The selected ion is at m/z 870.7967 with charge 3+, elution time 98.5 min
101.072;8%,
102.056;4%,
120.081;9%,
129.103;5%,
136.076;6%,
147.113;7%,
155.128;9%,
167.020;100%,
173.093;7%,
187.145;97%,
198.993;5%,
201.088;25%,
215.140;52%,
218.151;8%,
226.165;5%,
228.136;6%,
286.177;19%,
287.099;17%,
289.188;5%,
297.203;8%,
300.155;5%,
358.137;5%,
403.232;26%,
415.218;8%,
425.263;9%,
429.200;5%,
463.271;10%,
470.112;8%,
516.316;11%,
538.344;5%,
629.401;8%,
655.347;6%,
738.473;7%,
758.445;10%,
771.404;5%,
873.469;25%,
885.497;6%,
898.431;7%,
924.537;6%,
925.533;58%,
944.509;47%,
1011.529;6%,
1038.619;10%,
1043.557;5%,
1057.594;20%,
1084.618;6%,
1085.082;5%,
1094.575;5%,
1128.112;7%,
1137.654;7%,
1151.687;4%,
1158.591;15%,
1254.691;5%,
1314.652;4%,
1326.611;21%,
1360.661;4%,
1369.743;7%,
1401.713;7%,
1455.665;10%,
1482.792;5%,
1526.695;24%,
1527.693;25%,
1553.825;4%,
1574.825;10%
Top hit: AEVQNLGGELVVSGVDSAM(+15.99)SLIQAAK(+8.01)
Conf.: probable, 90%
Modifications: oxidation on M19 and a heavy SILAC label on K26
Mass error: +8.5 ppm
Intensity explained: 17%
Bonds covered: 15 of 25
From protein: Catenin alpha-1 (CTNNA1, P35221)
Organism: Homo sapiens
Measured neutral mass: 2609.368 Da
Order taken from the database: A1-E2, Q4-L6, G7-E9, S13-V15, S17-A18, S20-L21
Peaks accounted for:
101.072,Imm-Q
102.056,Imm-E
155.128,y1
173.093,a2
201.088,b2
226.165,y2
297.203,y3
300.155,b3
425.263,y4
538.344,y5
655.347,b6
738.473,y7
885.497,y8
898.431,b9
1011.529,b10
1043.557,y10
1158.591,y11
1401.713,y14
1482.792,y15-H2O

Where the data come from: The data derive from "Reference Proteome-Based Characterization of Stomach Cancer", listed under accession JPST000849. Sample from Homo sapiens. Sample details: strain: SNU-16; material: cells; health: stomach cancer; fraction: fraction 6. Digestion: trypsin. MS/MS on Q Exactive, fragmentation by HCD.